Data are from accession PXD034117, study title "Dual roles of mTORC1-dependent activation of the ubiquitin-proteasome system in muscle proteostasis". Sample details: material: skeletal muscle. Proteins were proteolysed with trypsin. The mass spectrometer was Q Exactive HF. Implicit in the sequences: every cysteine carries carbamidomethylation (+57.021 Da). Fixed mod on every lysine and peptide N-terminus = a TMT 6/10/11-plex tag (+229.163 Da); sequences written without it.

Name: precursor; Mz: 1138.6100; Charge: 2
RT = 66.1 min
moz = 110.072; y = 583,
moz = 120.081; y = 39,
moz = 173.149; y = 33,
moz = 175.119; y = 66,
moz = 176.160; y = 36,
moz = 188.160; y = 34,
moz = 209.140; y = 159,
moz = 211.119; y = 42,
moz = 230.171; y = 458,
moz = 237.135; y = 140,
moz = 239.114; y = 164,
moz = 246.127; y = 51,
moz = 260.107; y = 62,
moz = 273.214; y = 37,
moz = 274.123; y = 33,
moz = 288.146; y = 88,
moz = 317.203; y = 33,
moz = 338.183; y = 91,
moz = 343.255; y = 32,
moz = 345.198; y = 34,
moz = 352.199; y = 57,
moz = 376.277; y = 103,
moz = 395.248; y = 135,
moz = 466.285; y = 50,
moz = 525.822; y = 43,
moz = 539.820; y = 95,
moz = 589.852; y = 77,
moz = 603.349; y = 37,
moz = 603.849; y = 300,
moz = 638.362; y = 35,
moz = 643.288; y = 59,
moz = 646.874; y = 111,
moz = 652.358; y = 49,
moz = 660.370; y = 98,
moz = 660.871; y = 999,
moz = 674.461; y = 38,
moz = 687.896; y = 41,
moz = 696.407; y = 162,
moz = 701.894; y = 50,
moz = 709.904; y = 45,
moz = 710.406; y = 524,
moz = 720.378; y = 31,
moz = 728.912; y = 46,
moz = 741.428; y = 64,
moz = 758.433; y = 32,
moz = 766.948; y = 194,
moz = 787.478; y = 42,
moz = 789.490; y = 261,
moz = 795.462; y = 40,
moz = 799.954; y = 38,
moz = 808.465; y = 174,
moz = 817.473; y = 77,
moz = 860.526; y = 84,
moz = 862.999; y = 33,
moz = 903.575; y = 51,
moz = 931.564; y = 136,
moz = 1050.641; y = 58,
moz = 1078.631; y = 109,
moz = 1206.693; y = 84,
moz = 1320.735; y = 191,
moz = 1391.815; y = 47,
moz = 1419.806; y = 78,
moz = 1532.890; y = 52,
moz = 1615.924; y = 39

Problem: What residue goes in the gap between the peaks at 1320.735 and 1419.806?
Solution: The step is 99.071; valine (V) has residue mass 99.068 and matches it.

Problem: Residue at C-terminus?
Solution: Aspartate, i.e. D.

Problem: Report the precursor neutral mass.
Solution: Multiplying (m/z − 1.00728) by 2 gives a neutral mass of 2275.205 Da.

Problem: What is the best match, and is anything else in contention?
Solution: SKDAAFQNVLTHVCLD
ID confidence: 99%

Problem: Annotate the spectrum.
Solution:
ion	m/z
y5	643.288
b1	317.203
b2	674.461
b3	789.490
b4	860.526
b5	931.564
b6	1078.631
b7	1206.693
b8	1320.735
b8^2	660.871
b9	1419.806
b9^2	710.406
b10	1532.890
b10^2	766.948
b11^2	817.473
b8-NH3^2	652.358
b9-NH3^2	701.894
b10-NH3^2	758.433
b11-H2O	1615.924
b11-H2O^2	808.465
a5	903.575
a6	1050.641
a9	1391.815
internal HV-CO	209.140
internal TH-CO	211.119
internal HV	237.135
internal TH	239.114
internal CL-CO	246.127
internal VC	260.107
internal CL	274.123
internal THV	338.183
internal LTH	352.199
imm. H	110.072
imm. F	120.081
intact tag	230.171

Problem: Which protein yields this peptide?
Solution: Outer mitochondrial transmembrane helix translocase (Atad1, Q9D5T0), residues 346 to 361.

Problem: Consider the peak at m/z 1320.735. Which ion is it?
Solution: Identity of m/z 1320.735: b8 - the first 8 residues (SKDAAFQN), charge 1+.

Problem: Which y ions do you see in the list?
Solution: y5.